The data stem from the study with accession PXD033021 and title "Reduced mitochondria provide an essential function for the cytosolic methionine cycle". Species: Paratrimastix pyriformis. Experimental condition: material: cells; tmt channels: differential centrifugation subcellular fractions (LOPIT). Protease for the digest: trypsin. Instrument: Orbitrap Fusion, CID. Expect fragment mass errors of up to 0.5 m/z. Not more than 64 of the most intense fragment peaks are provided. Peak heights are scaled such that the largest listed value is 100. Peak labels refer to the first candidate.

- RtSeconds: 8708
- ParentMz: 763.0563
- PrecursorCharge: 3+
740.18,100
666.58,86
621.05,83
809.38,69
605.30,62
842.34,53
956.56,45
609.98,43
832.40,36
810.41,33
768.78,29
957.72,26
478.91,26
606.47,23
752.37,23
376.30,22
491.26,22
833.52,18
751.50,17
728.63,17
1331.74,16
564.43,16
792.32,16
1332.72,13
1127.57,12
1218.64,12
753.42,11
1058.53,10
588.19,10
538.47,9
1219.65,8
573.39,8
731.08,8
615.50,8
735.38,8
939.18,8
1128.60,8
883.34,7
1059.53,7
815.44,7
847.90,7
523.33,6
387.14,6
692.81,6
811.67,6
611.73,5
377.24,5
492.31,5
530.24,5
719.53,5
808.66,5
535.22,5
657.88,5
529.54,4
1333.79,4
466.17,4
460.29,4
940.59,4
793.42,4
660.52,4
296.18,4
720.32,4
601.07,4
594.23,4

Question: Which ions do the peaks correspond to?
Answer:
376.30 y1 +K[+229.1629]
491.26 y2 +D
605.30 y3 +N
752.37 y4 +F
809.38 y5 +G
478.91 y6(2+) +F
535.22 y7(2+) +I
615.50 y8(2+) +C[+57.0215]
728.63 y10(2+) +PE
460.29 b2 +[+229.1629]-VM
573.39 b3 +L
832.40 b6 +SGD
1058.53 b8 +PE
1218.64 b9 +C[+57.0215]
609.98 b9(2+)
1331.74 b10 +I
666.58 b10(2+)
740.18 b11(2+) +F
768.78 b12(2+) +G
842.34 b13(2+) +F
588.19 y3-NH3
735.38 y4-NH3
792.32 y5-NH3
731.08 b11-H2O(2+)
956.56 y6 or b15(2+)
377.24 y1 iso1
492.31 y2 iso1
606.47 y3 iso1
753.42 y4 iso1
793.42 y5-NH3 iso1
810.41 y5 iso1
833.52 b6 iso1
1059.53 b8 iso1
1219.65 b9 iso1
1332.72 b10 iso1

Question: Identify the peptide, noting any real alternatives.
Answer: [+229.1629]-VMLSGDPEC[+57.0215]IFGFNDK[+229.1629] (prob. 0.99)

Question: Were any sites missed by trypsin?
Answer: Zero.

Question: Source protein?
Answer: AP-2 complex subunit mu (PAPYR_3855, A0ABQ8ULR8), residues 197 to 212.